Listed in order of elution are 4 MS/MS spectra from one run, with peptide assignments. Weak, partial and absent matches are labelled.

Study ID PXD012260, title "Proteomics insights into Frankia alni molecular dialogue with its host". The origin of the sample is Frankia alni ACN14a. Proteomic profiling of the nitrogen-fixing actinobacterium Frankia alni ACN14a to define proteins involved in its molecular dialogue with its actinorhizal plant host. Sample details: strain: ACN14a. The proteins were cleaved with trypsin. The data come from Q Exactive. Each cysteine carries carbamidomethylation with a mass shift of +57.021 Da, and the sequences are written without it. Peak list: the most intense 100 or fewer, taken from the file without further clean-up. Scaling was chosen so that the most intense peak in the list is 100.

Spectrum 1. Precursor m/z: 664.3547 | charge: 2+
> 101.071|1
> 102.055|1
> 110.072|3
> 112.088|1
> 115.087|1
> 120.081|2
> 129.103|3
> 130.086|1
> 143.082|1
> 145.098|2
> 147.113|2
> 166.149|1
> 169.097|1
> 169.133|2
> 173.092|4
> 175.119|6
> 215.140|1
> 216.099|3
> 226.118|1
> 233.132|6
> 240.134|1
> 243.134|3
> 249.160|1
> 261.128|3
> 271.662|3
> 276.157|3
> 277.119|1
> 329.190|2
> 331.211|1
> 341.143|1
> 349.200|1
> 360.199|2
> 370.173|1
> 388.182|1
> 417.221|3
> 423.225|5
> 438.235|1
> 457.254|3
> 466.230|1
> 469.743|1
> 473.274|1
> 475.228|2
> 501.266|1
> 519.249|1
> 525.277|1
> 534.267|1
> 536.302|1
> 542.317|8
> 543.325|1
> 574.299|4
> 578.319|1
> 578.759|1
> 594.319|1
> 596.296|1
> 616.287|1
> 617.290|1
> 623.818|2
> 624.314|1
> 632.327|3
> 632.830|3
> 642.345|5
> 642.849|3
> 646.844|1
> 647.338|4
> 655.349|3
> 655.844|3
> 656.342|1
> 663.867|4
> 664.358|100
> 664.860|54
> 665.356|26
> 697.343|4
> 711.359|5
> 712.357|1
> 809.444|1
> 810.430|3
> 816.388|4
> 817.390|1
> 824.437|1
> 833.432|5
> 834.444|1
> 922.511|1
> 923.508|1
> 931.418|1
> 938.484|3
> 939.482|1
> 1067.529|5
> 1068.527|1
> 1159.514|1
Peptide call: TASQILGDGRGPR
Est. probability: 80%
Peak identities:
  175.119 y1 +R
  329.190 y3 +GP
  542.317 y5 +GR
  578.319 y11 2+
  173.092 b2 +TA
  388.182 b4 +SQ
  501.266 b5 +I
  697.343 y7-NH3
  809.444 y8-H2O
  810.430 y8-NH3
  922.511 y9-H2O
  923.508 y9-NH3
  370.173 b4-H2O
  145.098 a2
  473.274 a5
  655.349 precursor-H2O 2+
  664.358 precursor 2+
  101.071 imm. Q
  112.088 imm. R-NH3
  543.325 y5 isotope
  664.860 precursor 2+ isotope
  665.356 precursor 2+ 2nd isotope

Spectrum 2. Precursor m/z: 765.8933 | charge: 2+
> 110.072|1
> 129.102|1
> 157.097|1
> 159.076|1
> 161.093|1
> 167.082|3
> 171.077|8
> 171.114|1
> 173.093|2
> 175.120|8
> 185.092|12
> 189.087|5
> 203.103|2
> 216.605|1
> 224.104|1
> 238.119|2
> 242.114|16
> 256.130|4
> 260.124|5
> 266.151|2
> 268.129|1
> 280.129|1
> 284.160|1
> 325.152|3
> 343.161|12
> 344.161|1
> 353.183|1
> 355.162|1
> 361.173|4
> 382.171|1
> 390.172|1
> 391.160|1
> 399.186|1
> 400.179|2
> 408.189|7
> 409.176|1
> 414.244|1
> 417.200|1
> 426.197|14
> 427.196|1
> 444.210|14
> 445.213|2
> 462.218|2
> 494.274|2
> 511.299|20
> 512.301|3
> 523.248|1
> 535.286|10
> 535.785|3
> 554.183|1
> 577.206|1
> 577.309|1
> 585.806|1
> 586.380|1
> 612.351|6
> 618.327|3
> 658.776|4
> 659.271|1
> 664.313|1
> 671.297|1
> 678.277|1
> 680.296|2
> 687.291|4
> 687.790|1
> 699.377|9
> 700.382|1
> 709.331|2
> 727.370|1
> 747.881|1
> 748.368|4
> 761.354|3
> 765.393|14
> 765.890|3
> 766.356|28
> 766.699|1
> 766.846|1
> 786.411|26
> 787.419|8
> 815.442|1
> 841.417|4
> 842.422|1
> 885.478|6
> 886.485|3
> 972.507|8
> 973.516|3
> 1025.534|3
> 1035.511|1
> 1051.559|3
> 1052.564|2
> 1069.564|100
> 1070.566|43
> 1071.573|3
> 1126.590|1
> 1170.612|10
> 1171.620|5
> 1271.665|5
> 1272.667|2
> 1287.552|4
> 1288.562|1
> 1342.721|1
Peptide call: none found

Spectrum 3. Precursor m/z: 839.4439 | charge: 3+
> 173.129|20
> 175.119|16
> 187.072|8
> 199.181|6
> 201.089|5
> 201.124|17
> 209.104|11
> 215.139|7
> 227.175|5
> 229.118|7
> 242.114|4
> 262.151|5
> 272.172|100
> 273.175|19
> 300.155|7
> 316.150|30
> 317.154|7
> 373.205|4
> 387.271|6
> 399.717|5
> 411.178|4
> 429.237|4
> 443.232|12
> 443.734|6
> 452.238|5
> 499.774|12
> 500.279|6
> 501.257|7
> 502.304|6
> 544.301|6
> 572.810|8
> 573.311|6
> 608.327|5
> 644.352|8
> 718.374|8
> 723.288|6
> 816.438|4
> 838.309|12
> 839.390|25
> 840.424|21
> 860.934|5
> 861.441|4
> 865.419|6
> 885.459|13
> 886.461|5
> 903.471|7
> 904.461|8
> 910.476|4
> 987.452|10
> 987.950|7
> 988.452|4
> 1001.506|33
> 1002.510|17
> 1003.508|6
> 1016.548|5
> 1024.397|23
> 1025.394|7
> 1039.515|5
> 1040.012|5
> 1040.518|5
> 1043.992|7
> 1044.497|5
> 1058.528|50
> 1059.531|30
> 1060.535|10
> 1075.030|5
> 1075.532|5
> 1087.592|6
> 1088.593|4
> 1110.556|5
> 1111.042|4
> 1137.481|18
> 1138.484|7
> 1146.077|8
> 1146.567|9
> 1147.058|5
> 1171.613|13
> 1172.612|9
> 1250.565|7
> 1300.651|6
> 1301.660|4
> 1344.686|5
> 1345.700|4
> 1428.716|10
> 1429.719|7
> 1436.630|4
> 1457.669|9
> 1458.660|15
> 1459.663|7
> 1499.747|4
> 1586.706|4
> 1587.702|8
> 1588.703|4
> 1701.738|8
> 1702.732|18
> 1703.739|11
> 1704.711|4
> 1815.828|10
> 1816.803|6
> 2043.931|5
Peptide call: none found
Part of the spectrum fits: ELGEILWDECGMAR (2+, m/z 839.88): y1 175.119, b3 300.155, y6 723.288, y8 1024.397, y9 1137.481, y10 1250.565, y12 1436.630

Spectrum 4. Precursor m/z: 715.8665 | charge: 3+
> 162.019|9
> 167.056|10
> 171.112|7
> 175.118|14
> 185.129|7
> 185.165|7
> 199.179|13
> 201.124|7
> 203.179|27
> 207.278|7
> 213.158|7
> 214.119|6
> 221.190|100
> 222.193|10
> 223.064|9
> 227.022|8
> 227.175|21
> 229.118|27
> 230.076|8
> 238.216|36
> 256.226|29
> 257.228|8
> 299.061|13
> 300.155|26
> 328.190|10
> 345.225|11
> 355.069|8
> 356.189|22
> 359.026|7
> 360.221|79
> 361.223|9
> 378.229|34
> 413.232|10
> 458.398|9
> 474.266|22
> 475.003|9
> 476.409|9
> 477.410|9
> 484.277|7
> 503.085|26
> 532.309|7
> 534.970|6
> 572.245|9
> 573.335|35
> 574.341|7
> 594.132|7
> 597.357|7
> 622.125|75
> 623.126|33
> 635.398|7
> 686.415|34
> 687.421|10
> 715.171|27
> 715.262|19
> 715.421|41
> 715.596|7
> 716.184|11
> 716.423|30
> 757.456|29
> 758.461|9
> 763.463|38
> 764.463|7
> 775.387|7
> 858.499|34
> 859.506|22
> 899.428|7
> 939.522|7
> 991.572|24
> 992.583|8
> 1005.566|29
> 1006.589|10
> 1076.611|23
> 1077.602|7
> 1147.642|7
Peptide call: no peptide assigned
Part of the spectrum fits: ILADLAVNDAAAFTALVEVAR (3+, m/z 715.06): y1 175.118, b2 227.175, y3 345.225, y4 474.266, y5 573.335, b6 597.357, y6 686.415, y7 757.456, y8 858.499, y9 1005.566, y10 1076.611, y11 1147.642